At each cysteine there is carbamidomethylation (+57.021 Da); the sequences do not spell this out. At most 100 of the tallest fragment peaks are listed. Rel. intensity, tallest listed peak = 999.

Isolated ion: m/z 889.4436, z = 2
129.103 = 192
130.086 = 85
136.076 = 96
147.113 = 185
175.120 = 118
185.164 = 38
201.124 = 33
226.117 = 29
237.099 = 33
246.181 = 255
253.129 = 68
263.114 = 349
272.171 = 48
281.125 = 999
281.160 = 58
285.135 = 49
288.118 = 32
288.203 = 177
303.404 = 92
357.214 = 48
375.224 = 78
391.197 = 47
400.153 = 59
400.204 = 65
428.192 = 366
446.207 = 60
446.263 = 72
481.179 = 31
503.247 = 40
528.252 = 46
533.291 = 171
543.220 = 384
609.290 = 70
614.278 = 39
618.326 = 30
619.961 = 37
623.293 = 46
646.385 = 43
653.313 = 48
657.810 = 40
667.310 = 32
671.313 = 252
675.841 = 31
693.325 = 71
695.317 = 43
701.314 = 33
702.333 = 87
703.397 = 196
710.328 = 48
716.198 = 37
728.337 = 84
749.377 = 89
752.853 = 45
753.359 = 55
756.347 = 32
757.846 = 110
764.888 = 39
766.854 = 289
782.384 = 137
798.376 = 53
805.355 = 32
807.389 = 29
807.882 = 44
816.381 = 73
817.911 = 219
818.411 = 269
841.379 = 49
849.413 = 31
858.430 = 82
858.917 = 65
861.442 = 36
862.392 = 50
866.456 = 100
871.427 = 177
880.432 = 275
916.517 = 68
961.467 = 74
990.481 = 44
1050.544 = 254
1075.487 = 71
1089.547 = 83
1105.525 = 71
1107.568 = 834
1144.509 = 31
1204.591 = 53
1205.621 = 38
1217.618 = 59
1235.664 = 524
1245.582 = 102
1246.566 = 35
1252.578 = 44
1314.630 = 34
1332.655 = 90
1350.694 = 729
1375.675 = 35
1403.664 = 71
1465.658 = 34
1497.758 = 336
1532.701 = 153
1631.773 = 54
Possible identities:
1) [Carbamyl]-THFNKGPSYGLSAEVK | 0.75
2) [Carbamyl]-TFHNKGPSYGLSAEVK | 0.05
Two adjacent residues could be the other way round.
Neutral mass: 1776.873 Da
Ions assigned for the leading candidate:
y1-H2O 129.10
y1-NH3 130.09
Imm-Y 136.08
y1 147.11
LS internal 201.12
y2 246.18
HF internal 285.14
SAE internal 288.12
y3-H2O 357.21
y3 375.22
y4 446.26
y5 533.29
b4 543.22
y12++ 618.33
b11++ 623.29
y6 646.39
b5-H2O 653.31
b12-H2O++ 657.81
b5 671.31
b13-H2O++ 693.33
b13++ 702.33
y7 703.40
b6-H2O 710.33
b6 728.34
b14-H2O++ 757.85
b14++ 766.85
b7-H2O 807.39
b15-NH3++ 807.88
b15++ 816.38
y8 866.46
prec-H2O++ 880.43
y10 1050.54
b9 1075.49
y11-H2O 1089.55
y11 1107.57
y12 1235.66
b11 1245.58
b12-H2O 1314.63
b12 1332.66
a13 1375.68
b13 1403.66
b14 1532.70
b15 1631.77

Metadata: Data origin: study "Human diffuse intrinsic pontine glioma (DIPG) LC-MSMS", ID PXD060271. Sample from Homo sapiens. Proteolysis was carried out with trypsin. For these measurements the instrument was Q Exactive HF and fragmentation was done by HCD.